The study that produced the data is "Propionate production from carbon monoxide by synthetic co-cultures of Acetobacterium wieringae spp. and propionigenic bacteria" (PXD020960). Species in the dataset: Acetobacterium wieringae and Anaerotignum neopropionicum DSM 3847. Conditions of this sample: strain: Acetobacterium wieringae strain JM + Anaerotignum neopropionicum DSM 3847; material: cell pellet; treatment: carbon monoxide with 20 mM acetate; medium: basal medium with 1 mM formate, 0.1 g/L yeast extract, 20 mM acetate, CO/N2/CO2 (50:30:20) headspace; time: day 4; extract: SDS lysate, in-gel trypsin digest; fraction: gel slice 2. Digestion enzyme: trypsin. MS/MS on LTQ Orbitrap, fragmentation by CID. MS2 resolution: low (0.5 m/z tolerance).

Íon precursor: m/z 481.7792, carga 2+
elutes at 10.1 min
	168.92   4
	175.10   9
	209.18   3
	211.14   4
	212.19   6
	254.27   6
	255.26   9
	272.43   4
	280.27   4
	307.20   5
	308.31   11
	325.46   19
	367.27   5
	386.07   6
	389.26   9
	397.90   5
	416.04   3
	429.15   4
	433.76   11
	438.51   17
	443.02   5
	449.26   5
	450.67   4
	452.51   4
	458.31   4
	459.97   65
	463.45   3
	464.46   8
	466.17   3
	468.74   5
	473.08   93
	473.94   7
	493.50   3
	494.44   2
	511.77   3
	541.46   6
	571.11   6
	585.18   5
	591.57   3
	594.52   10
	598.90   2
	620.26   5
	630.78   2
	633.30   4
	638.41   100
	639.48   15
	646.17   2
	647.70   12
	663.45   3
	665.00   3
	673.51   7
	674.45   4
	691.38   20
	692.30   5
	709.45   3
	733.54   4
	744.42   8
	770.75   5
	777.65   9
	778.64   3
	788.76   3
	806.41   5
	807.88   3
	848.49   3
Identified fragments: 175.10 = y1; 541.46 = y5; 638.41 = y6; 325.46 = b3; 691.38 = b7; 254.27 = y2-18; 255.26 = y2-17; 848.49 = y8-17; 307.20 = b3-18; 308.31 = b3-17; 673.51 = b7-18; 473.08 = prec-18^2; 639.48 = y6 M+1; 692.30 = b7 M+1
Best candidate: PARPAPTPR, probability 0.99
Molecular formula: C42H71N15O11 | Calculated monoisotopic mass: 961.5457 Da | Explained intensity: 50% | Backbone bonds with an ion: 4 of 8 | Taxon: Acetobacterium wieringae | Measured neutral mass: 961.544 Da